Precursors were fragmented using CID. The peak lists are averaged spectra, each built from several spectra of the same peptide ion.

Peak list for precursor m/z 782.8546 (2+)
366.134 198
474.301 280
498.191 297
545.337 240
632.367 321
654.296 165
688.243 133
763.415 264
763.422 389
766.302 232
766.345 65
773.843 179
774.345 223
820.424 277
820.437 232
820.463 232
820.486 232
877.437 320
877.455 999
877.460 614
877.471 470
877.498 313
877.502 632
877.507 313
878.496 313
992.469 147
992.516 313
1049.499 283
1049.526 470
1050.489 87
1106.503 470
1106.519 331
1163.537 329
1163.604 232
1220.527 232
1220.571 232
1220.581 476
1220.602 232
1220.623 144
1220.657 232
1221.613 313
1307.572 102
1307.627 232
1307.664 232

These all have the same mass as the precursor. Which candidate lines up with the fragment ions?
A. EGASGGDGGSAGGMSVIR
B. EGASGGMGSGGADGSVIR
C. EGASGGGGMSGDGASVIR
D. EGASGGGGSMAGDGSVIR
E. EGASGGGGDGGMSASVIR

E, that is, EGASGGGGDGGMSASVIR. Counting the matched b and y ions gives 8 for A, 6 for B, 9 for C, 8 for D and 14 for E.

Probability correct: 99%
Fragment matches: y4 (474.301) | b7-H2O (498.191) | y5 (545.337) | y6 (632.367) | y15++ (654.296) | b9 (688.243) | y7 (763.415) | precursor-H2O++ (773.843) | precursor-NH3++ (774.345) | y8 (820.437) | y9 (877.455) | y10 (992.469) | y11 (1049.499) | y11 13C (1050.489) | y12 (1106.519) | y13 (1163.537) | y14 (1220.571) | y15 (1307.627)